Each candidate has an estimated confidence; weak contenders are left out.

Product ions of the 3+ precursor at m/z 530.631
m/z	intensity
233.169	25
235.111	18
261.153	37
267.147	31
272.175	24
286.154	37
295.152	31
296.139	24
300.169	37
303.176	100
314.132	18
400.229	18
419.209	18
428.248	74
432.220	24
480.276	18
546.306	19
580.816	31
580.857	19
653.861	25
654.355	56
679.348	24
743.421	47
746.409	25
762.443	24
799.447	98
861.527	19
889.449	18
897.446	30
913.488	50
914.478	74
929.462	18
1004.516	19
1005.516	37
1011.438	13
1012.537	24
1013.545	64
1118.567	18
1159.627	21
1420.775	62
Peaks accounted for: 303.176 is y2, 546.306 is y4, 799.447 is y7, 400.229 is y7++, 913.488 is y8, 1012.537 is y9, 1159.627 is y10, 653.861 is y11++, 286.154 is y2-NH3
Ranking:
- VAIFFVNGPVKDQR | 99%
Modifications: none
Theoretical neutral mass: 1588.8726 Da
Share of listed intensity explained: 29%
Residues whose order the peaks leave open: V1-I3, G8-V10, K11-D12, Q13-R14

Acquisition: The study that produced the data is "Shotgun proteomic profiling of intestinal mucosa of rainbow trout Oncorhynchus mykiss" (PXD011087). The sample derives from Oncorhynchus mykiss. Recorded for this sample: material: posterior intestinal mucosa; treatment: Yersinia ruckeri biotype 1 (CSF007-82) bath exposure; time: 3 days post exposure; extract: FASP tryptic digest. Digestion protease: trypsin. Acquisition was done on TripleTOF 5600.